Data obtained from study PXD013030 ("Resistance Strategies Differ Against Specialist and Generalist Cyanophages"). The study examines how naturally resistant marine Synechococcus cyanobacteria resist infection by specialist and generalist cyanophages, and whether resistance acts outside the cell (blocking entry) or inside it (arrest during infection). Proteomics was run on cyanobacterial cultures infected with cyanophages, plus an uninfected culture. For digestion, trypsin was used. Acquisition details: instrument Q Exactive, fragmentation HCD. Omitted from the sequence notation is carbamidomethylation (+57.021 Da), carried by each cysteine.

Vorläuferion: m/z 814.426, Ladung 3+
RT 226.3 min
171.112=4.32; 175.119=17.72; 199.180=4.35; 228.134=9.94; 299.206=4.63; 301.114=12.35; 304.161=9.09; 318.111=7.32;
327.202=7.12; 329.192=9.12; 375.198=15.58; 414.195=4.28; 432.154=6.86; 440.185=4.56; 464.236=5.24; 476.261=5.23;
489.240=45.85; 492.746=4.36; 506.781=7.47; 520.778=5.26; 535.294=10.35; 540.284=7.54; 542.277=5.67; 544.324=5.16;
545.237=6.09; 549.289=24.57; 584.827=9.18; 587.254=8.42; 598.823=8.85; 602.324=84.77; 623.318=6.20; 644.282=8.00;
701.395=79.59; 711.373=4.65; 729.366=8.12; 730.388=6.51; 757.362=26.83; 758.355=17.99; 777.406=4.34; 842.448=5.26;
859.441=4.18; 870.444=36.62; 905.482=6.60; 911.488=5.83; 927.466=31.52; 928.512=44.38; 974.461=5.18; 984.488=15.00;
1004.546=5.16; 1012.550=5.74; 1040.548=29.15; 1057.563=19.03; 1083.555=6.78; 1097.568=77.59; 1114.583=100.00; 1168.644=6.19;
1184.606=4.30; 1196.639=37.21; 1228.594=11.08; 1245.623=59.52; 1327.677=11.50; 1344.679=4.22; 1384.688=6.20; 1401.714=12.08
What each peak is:
175.119	y1+
304.161	y2+
375.198	y3+
489.240	y4+
602.324	y5+
701.395	y6+
928.512	y8+
1057.563	y9+
1114.583	y10+
1245.623	y11+
623.318	y11++
1344.679	y12+
1401.714	y13+
440.185	b4+
587.254	b5+
644.282	b6+
757.362	b7+
870.444	b8+
927.466	b9+
464.236	b9++
1040.548	b10+
520.778	b10++
1097.568	b11+
549.289	b11++
1196.639	b12+
598.823	b12++
1327.677	b13+
1384.688	b14+
911.488	y8-NH3+
1228.594	y11-NH3+
777.406	y15-H2O++
540.284	b11-H2O++
729.366	a7+
842.448	a8+
1012.550	a10+
1168.644	a12+
171.112	GL internal
228.134	NL internal
301.114	GEN internal
318.111	MGE internal
327.202	NLV internal
414.195	GENL internal
432.154	MGEN internal
Peptide call: SQSHFGLIGLGVMGENLVLNAER
Reliability: firm, 99%
Other possibilities: none
Elemental formula: C106H173N31O33S; Share of listed intensity explained: 86%; Cleavages seen: 18 of 22; Observed mass: 2440.256 Da